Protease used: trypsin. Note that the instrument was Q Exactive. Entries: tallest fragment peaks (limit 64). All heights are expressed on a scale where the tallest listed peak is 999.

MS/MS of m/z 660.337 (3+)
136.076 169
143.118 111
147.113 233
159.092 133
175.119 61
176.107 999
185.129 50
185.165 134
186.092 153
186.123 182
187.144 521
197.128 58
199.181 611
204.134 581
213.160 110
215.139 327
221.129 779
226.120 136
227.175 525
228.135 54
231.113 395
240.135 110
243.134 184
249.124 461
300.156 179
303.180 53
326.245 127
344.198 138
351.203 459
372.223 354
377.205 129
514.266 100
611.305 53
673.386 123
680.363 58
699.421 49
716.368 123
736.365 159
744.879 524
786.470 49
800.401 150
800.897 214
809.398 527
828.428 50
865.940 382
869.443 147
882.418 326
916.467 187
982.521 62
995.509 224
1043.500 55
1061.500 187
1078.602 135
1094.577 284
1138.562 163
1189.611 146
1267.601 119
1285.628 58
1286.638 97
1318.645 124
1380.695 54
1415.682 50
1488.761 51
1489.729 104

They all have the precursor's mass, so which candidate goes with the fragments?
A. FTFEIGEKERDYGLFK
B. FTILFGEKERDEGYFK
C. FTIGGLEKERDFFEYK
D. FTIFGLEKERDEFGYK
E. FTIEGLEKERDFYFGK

E - FTIEGLEKERDFYFGK.

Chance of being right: 99%
What each peak is:
* 136.08 = imm. Y
* 147.11 = y1
* 176.11 = y3(2+)
* 186.12 = y2-18
* 187.14 = internal TI-28
* 197.13 = internal TI-18
* 204.13 = y2
* 215.14 = internal TI
* 221.13 = a2
* 231.11 = b2-18
* 243.13 = internal IE
* 249.12 = b2
* 300.16 = internal IEG
* 344.20 = b3-18
* 351.20 = y3
* 514.27 = y4
* 716.37 = y11(2+)
* 736.37 = y12-17(2+)
* 744.88 = y12(2+)
* 800.40 = y13-18(2+)
* 800.90 = y13-18(2+) M+1
* 809.40 = y13(2+)
* 865.94 = y14(2+)
* 916.47 = y15(2+)
* 1043.50 = y8-18
* 1061.50 = y8
* 1189.61 = y9
* 1488.76 = y12
Likely co-fragmented peptide: KIPTDADQLVIISTLPQK [z=3] - y3 372.22, y6 673.39, y7 786.47, b9 982.52